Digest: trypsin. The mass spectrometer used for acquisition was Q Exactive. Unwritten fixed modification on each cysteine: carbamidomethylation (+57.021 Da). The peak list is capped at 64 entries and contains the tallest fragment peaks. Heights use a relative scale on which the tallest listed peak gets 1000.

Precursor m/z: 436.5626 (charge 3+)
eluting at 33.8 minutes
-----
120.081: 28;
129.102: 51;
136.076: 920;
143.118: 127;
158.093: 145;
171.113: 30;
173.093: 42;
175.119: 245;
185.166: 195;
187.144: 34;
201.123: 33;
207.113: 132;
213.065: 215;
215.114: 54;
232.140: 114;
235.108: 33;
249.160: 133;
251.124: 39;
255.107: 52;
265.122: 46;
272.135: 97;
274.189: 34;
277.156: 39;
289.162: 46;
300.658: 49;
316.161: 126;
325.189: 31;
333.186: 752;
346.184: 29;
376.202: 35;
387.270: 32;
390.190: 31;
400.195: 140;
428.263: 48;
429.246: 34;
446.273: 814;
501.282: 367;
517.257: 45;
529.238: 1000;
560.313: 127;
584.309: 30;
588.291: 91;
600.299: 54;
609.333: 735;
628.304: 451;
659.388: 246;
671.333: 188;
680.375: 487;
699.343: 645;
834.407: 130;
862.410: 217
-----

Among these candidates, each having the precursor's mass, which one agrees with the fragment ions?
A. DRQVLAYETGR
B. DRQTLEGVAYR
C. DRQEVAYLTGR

It is C, DRQEVAYLTGR.

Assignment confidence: 0.99
Assignments: 136.076 imm. Y, 143.118 VA-CO internal, 158.093 y1-NH3, 171.113 VA internal, 175.119 y1, 207.113 AY-CO internal, 215.114 y2-NH3, 232.140 y2, 235.108 AY internal, 249.160 YL-CO internal, 255.107 b2-NH3, 265.122 b4^2, 272.135 b2, 277.156 YL internal, 316.161 y3-NH3, 333.186 y3, 346.184 y9^3, 400.195 b3, 428.263 y4-H2O, 429.246 y4-NH3, 446.273 y4, 529.238 b4, 609.333 y5, 628.304 b5, 680.375 y6, 699.343 b6, 834.407 a7, 862.410 b7